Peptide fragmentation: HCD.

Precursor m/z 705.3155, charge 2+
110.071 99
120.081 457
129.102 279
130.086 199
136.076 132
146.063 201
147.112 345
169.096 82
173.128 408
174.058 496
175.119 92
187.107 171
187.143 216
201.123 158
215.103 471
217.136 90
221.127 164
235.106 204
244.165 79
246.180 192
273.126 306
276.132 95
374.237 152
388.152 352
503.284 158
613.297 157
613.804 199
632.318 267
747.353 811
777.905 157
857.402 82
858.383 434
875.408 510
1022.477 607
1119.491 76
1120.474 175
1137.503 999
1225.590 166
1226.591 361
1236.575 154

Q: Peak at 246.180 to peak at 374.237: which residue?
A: The observed gap, 128.057, agrees with the residue mass of glutamine (Q), 128.059.

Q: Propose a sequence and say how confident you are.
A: (+42.01)-MVDFQDEEQVK [very high, 99%]

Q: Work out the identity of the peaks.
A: imm(F) (120.081), y1-18 (129.102), y1-17 (130.086), a1 (146.063), y1 (147.112), b1 (174.058), int VD-28 (187.107), int VD (215.103), y2 (246.180), b2 (273.126), int FQ (276.132), y3 (374.237), b3 (388.152), y4 (503.284), y5 (632.318), y6 (747.353), y7-18 (857.402), y7-17 (858.383), y7 (875.408), y8 (1022.477), y9-18 (1119.491), y9-17 (1120.474), y9 (1137.503), y10 (1236.575)

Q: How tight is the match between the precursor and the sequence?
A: Error -1.1 ppm vs. calculated m/z 705.3163.